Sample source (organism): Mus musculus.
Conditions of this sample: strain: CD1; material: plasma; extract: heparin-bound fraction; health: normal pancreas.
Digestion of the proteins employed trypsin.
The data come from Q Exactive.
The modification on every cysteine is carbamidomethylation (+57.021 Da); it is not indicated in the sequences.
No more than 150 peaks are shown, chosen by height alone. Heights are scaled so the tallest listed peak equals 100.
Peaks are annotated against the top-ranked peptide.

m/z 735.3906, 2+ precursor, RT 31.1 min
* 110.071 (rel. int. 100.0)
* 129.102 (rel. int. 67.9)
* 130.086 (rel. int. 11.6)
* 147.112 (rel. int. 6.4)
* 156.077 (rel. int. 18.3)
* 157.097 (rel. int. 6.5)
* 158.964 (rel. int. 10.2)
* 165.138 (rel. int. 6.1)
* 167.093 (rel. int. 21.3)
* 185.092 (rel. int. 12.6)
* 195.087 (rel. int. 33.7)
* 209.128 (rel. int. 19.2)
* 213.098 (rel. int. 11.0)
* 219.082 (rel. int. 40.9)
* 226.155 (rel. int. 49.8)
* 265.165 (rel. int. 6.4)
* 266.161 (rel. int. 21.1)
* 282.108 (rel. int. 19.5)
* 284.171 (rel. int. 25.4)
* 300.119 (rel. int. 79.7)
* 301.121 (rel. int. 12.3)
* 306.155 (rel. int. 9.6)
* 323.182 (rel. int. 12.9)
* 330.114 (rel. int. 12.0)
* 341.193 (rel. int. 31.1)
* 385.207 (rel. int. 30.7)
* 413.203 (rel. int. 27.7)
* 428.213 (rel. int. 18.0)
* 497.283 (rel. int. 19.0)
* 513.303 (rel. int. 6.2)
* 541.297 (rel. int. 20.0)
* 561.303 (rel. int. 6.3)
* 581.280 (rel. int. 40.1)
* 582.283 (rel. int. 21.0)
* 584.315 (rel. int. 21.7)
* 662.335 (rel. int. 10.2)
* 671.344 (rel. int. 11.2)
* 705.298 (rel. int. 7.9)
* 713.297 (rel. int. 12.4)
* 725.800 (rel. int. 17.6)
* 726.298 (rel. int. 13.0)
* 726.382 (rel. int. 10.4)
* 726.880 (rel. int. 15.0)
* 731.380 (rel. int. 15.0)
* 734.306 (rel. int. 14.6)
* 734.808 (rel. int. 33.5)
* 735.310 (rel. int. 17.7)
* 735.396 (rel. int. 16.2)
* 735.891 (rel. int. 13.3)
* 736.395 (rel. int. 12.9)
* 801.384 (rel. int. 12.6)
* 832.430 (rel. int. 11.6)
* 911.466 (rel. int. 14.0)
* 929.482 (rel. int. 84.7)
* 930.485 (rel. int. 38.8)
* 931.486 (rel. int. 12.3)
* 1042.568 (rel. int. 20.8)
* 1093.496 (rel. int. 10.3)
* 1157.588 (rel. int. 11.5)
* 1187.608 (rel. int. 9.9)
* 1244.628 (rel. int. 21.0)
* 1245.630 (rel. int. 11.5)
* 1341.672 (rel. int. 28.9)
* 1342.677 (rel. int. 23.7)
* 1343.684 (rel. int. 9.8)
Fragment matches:
110.071	immonium H
129.102	y1-H2O+
130.086	y1-NH3+
147.112	y1+
157.097	GV internal
167.093	GH-CO internal
185.092	PS internal
195.087	GH internal
209.128	b2-NH3+
226.155	b2+
266.161	y2-H2O+
282.108	PSD-H2O internal
284.171	y2+
300.119	PSD internal
301.121	PSD internal isotope
323.182	y3-H2O+
341.193	y3+
413.203	PSDL internal
428.213	b4+
497.283	y5+
513.303	a5+
541.297	b5+
584.315	y6+
662.335	b13++
671.344	y13++
726.382	prec-H2O++
726.880	prec-NH3++
731.380	y7+
832.430	y8+
911.466	y9-H2O+
929.482	y9+
930.485	y9+ isotope
931.486	y9+ 2nd isotope
1042.568	y10+
1157.588	y11+
1244.628	y12+
1245.630	y12+ isotope
1341.672	y13+
1342.677	y13+ isotope
1343.684	y13+ 2nd isotope
Proposed peptide: KPSDLPTFSGVGHK - firm, 99%
Modifications: none
Molecular formula: C66H104N18O20
Monoisotopic mass: 1468.7674 Da
Bond coverage: 12 of 13
Organism: Mus musculus
Observed mass: 1468.767 Da
Order not shown by the fragments: G10-V11